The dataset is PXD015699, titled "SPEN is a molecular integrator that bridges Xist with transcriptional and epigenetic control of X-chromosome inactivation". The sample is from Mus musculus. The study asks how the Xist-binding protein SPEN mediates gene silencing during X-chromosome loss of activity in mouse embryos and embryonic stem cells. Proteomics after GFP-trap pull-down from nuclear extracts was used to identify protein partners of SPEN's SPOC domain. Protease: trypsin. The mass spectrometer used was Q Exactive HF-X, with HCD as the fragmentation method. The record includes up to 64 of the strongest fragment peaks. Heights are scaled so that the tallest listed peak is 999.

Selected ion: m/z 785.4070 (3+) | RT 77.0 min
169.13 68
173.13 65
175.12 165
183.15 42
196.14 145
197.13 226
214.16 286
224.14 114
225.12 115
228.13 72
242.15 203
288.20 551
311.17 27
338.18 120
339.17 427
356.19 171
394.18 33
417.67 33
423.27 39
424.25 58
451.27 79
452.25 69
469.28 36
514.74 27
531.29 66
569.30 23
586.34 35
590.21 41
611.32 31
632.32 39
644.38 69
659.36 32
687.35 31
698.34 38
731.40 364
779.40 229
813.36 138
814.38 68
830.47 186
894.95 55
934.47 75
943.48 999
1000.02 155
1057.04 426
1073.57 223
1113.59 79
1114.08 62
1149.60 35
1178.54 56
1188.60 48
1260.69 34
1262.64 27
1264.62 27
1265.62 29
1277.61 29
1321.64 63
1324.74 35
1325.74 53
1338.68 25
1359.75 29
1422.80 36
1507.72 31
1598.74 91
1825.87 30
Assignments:
175.12  y1+
288.20  y2+
531.29  y4+
644.38  y5+
731.40  y6+
830.47  y7+
1073.57  y9+
1188.60  y10+
894.95  y15++
943.48  y16++
1000.02  y17++
1057.04  y18++
242.15  b2+
356.19  b3+
469.28  b4+
1338.68  b12+
934.47  y16-H2O++
224.14  b2-H2O+
225.12  b2-NH3+
338.18  b3-H2O+
339.17  b3-NH3+
451.27  b4-H2O+
452.25  b4-NH3+
1264.62  b11-NH3+
632.32  b11-H2O++
1321.64  b12-NH3+
1507.72  b13-NH3+
214.16  a2+
779.40  precursor-H2O+++
169.13  PV-CO internal
197.13  PV internal
228.13  LN internal
424.25  NLPV internal
698.34  PVDRTE internal
1265.62  b11-NH3+ 13C
Peptide candidates:
1. QLNLPVDRTEDGWVSLQDLR (confidence 99%)
Mods: none | Molecular formula: C102H164N30O34 | Calculated mass: 2353.2026 Da | Explained intensity: 81% | Bonds covered: 13 of 19 | Taxon: Mus musculus | Neutral mass: 2353.199 Da